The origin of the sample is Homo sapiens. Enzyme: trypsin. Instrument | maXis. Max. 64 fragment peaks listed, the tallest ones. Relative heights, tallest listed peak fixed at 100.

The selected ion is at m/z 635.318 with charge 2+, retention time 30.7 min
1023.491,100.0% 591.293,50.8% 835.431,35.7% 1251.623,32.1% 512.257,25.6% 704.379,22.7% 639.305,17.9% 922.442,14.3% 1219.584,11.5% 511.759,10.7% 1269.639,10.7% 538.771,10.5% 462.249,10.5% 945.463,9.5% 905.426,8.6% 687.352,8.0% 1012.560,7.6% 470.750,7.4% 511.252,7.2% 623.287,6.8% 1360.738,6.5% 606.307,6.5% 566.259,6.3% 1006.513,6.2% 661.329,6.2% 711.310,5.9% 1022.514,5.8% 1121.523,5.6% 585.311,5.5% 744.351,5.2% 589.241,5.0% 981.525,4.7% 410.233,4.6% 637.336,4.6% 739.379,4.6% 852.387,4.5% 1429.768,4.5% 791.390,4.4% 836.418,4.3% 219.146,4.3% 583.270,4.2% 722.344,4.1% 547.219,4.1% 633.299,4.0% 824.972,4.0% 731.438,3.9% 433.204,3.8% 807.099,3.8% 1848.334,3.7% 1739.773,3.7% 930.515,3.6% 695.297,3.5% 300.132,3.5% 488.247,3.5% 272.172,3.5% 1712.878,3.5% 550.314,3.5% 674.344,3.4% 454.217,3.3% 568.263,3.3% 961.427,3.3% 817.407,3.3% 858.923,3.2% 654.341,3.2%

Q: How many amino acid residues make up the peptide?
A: 10 residues long.

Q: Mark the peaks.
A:
* 219.146 = a2
* 462.249 = y4
* 512.257 = y8^2
* 566.259 = b4
* 591.293 = y5
* 661.329 = b5-H2O
* 687.352 = y6-NH3
* 704.379 = y6
* 905.426 = y7-NH3
* 922.442 = y7
* 1023.491 = y8

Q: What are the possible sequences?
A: FVTW(+31.99)IEGVMR 0.90

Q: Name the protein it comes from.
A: Plasminogen (PLG, P00747), residues 799 to 808.

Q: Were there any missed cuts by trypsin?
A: No.

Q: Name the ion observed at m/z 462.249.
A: The ion observed at m/z 462.249 is y4. It represents the last 4 residues (GVMR), charge 1+.